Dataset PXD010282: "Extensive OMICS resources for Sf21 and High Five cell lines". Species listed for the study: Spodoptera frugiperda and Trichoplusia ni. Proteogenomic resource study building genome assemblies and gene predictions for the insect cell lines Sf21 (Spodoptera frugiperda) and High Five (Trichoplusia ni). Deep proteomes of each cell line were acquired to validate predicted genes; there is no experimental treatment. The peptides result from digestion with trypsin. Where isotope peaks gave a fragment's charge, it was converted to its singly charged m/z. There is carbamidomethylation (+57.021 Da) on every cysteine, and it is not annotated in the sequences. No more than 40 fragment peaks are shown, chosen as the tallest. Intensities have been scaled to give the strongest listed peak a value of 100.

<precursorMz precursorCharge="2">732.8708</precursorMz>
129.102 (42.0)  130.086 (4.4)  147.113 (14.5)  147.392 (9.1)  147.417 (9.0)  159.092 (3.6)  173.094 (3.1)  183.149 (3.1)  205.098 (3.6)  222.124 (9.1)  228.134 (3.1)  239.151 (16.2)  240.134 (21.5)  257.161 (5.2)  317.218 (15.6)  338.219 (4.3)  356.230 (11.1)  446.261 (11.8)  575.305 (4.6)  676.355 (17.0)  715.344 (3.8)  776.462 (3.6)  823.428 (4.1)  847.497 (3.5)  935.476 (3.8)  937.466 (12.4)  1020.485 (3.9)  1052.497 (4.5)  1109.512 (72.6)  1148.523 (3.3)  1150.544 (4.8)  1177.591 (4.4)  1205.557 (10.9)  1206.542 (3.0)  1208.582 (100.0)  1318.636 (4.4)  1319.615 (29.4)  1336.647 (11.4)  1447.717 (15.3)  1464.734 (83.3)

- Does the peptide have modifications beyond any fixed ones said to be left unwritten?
  Nope.

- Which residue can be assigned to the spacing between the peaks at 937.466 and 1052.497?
  Subtraction gives 115.031, which matches the residue mass of aspartate (D) (115.027).

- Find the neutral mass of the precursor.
  Taking the proton mass 1.00728 off the m/z and then multiplying by 2 gives 1463.727 Da.

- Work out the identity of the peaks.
  y(1) = 147.113 | y(3) = 317.218 | y(4) = 446.261 | y(5) = 575.305 | y(6) = 676.355 | y(7) = 823.428 | y(8) = 937.466 | y(9) = 1052.497 | y(10) = 1109.512 | y(11) = 1208.582 | y(12) = 1336.647 | b(2) = 257.161 | b(3) = 356.230 | b(10) = 1148.523 | b(11) = 1205.557 | b(12) = 1318.636 | y(1)-H2O = 129.102 | y(1)-NH3 = 130.086 | y(12)-NH3 = 1319.615 | b(2)-H2O = 239.151 | b(2)-NH3 = 240.134 | b(3)-H2O = 338.219 | prec = 1464.734 | int QV = 228.134

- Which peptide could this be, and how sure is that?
  KQVGDNFTEEGLK (very strong)

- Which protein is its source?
  Citrate synthase (LOC118262833, A0A2H1VNY9, Spodoptera frugiperda), residues 319 to 331; number of other genes with the same peptide: 1.

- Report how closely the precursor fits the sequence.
  Theory gives m/z 732.8701; the error is then +1.0 ppm.

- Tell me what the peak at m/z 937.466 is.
  Peak m/z 937.466 -> y(8): the last 8 residues (NFTEEGLK), charge 1+.